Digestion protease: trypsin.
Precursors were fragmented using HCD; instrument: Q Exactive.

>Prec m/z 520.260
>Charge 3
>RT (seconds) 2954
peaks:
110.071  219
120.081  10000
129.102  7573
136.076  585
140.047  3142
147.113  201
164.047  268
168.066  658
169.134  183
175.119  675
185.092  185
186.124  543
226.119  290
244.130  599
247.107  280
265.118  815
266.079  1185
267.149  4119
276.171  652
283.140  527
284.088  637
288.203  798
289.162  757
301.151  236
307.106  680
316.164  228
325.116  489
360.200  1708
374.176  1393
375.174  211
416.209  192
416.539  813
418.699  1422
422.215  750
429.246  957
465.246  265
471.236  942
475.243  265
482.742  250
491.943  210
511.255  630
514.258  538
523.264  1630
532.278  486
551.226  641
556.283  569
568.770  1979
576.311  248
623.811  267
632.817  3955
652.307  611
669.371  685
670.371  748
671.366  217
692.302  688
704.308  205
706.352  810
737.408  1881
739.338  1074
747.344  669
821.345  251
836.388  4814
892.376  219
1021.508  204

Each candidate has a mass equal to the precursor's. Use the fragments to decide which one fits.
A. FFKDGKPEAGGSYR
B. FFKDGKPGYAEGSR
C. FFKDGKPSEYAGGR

Answer C: FFKDGKPSEYAGGR. How many b and y ions does each candidate match? 11 for A, 11 for B and 14 for C.

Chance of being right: 0.99
Assignments: 120.081 imm. F; 136.076 imm. Y; 175.119 y1; 185.092 int(PS); 186.124 int(GK); 244.130 int(KD); 267.149 a2; 276.171 int(FK); 289.162 y3; 301.151 int(KDG); 360.200 y4; 418.699 y8^2+; 422.215 y12^3+; 429.246 int(KDGK); 471.236 y13^3+; 482.742 y9^2+; 511.255 y10^2+; 514.258 p-H2O^3+; 523.264 y5; 568.770 y11^2+; 623.811 y12-H2O^2+; 632.817 y12^2+; 652.307 y6; 706.352 y13^2+; 739.338 y7; 836.388 y8; 1021.508 y10